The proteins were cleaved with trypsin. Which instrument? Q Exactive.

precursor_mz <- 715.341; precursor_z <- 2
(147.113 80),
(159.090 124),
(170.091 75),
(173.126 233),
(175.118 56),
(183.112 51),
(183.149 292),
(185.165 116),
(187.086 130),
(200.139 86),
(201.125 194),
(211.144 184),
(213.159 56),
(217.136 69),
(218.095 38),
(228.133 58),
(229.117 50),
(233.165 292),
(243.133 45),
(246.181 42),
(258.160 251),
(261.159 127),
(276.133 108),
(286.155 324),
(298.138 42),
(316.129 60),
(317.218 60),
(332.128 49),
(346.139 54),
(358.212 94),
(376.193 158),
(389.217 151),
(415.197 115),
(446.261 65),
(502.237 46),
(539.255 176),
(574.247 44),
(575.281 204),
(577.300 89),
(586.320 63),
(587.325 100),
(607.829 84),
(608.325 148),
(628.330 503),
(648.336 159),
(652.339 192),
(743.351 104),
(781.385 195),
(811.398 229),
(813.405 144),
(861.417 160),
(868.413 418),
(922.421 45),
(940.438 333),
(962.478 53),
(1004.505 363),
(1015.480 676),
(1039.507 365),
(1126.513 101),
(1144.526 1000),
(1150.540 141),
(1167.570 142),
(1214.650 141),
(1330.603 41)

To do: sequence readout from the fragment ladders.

The precursor ion at m/z 715.341 carries charge 2+, so its neutral mass is 1428.667 Da.

y ladder, starting at 19.018 for water plus a proton, read from the C-terminus:
y1 175.118: +156.100 = R
y ion 376.193: +201.075 = a gap consistent with N + S
y ion 539.255: +163.062 = Y
y ion 652.339: +113.084 = L/I
y ion 781.385: +129.046 = E
y ion 868.413: +87.028 = S
y ion 1015.480: +147.067 = F
y ion 1144.526: +129.046 = E
y ion 1330.603: +186.077 = W
Last y -> MH+ (whole peptide): 99.07 = V

b ladder as read from the N-terminus, with a proton (1.007) as the base:
b2 286.155: +285.148 = a gap consistent with E + R, or V + W
b3 415.197: +129.042 = E

The steps fix VWEFSELY<201.075>R, where a mass stands for residues that they leave open. I and L are not distinguished.

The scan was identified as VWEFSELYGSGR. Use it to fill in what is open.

GSG accounts for the 201.075 gap (calc. 201.075).
Calculated mass 1428.667 Da; observed 1428.667 Da.

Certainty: 0.99
Interpreted peaks: 159.090 is imm W; 175.118 is y1; 258.160 is a2; 286.155 is b2; 376.193 is y4; 415.197 is b3; 539.255 is y5; 652.339 is y6; 781.385 is y7; 868.413 is y8; 1015.480 is y9; 1126.513 is y10-H2O; 1144.526 is y10; 1330.603 is y11